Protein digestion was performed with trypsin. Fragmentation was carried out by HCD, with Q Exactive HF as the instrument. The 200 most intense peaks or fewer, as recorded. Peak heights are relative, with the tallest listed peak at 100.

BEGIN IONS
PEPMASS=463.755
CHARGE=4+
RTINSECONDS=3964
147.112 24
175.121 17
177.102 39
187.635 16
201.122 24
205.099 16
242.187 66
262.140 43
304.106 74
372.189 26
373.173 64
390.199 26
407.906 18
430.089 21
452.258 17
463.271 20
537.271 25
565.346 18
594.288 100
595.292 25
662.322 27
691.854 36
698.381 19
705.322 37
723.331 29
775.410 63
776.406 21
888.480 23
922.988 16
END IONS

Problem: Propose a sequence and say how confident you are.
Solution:
#1 LKPEGLHQLLEGFQDK | 0.99

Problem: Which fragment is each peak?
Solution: 147.112 y1, 262.140 y2, 390.199 y3, 537.271 y4, 594.288 y5, 723.331 y6, 242.187 b2, 452.258 b8++, 565.346 b10++, 372.189 y3-H2O, 373.173 y3-NH3, 705.322 y6-H2O, 177.102 int. GF-CO, 205.099 int. GF, 662.322 int. PEGLHQ, 595.292 y5 isotope

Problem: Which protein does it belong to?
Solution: Inosine triphosphate pyrophosphatase (ITPA, Q2KIC5), residues 95 to 110.